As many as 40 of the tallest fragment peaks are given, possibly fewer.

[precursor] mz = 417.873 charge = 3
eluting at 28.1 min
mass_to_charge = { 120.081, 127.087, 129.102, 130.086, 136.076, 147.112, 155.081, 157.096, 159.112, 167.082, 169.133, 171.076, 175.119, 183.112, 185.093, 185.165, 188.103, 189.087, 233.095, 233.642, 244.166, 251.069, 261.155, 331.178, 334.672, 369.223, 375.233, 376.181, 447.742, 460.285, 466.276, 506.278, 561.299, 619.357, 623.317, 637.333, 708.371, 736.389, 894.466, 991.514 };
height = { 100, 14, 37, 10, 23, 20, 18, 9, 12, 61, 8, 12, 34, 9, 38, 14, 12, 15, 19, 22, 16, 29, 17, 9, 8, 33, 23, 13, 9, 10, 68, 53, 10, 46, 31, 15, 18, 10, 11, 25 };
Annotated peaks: 147.112 (y1 +K), 261.155 (y2 +N), 376.181 (y3 +D), 561.299 (y5 +GK), 708.371 (y6 +F), 894.466 (y8 +SV), 991.514 (y9 +P), 331.178 (y9^3), 129.102 (y1-18), 130.086 (y1-17), 233.095 (a2), 120.081 (immonium F)
Assignment: EMPSVFGKDNK
Confidence in the match: very high
Modified residues: none; Molecular formula: C54H86N14O18S; Calculated mass: 1250.5965 Da; Protein's organism: Homo sapiens; Precursor neutral mass: 1250.597 Da; Order taken from the database: E1-M2, S4-V5, G7-K8

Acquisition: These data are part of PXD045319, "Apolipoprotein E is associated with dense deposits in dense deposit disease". The analysed material came from Homo sapiens. Experimental condition: material: laser-microdissected glomeruli (FFPE kidney biopsy). The digest was prepared with trypsin.